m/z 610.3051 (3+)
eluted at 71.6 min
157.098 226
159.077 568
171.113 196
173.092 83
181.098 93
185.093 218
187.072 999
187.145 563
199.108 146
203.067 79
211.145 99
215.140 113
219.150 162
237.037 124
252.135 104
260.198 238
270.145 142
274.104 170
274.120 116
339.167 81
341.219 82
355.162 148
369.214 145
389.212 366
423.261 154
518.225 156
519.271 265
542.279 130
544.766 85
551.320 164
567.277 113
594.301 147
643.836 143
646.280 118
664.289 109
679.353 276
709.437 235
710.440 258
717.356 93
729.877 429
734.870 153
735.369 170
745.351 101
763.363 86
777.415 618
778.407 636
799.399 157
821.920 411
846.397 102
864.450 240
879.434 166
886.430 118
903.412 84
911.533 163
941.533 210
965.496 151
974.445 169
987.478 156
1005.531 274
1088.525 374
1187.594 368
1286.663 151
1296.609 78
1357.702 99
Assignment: ADSPTAVVTTSPEQYIK + a sodium ion in place of a proton (+21.982 Da) (site open)
Confidence in the match: 90%
Labelled peaks: 157.10 = internal-SP-CO, 159.08 = a2, 171.11 = internal-AV, 173.09 = internal-TA, 181.10 = internal-PT-H2O, 185.09 = internal-SP, 187.07 = b2, 199.11 = internal-PT, 203.07 = internal-DS, 252.14 = internal-PTA-H2O, 260.20 = y2, 270.15 = internal-PTA, 274.10 = b3, 369.21 = internal-PTAV, 423.26 = y3, 519.27 = y14 3+, 544.77 = y9 2+, 551.32 = y4, 594.30 = y10 2+, 643.84 = y11 2+, 679.35 = y12 2+, 729.88 = y13 2+, 778.41 = y14 2+, 799.40 = y6, 821.92 = y15 2+, 879.43 = y16 2+, 886.43 = y7, 987.48 = y8, 1088.53 = y9, 1187.59 = y10, 1286.66 = y11, 1357.70 = y12

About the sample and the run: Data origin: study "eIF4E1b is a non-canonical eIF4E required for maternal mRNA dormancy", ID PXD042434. The sample comes from Danio rerio. Enzyme used for proteolysis: trypsin. Dissociation method: HCD.